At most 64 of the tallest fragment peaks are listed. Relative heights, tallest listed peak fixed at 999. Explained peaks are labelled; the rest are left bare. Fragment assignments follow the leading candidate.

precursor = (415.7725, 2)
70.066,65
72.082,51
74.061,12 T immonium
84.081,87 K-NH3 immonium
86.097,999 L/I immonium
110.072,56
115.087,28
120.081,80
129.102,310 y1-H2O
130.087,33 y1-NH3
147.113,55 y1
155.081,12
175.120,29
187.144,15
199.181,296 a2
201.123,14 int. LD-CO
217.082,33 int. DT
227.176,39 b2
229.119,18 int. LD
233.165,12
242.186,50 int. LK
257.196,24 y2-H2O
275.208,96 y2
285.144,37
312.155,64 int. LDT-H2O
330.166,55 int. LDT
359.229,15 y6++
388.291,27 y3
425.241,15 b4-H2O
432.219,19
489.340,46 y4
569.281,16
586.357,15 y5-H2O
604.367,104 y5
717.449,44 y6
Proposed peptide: LLDTLKK, 70% / LIDTIKK, 30%
Mass alone cannot separate the I and L versions.
Precursor neutral mass: 829.530 Da

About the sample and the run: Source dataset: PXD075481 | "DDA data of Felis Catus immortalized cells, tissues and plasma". Organism(s): Felis catus. Sample conditions: material: brain tissue; health: healthy. Enzymatic digestion was performed using trypsin. Instrument: Q Exactive HF (fragmentation by HCD).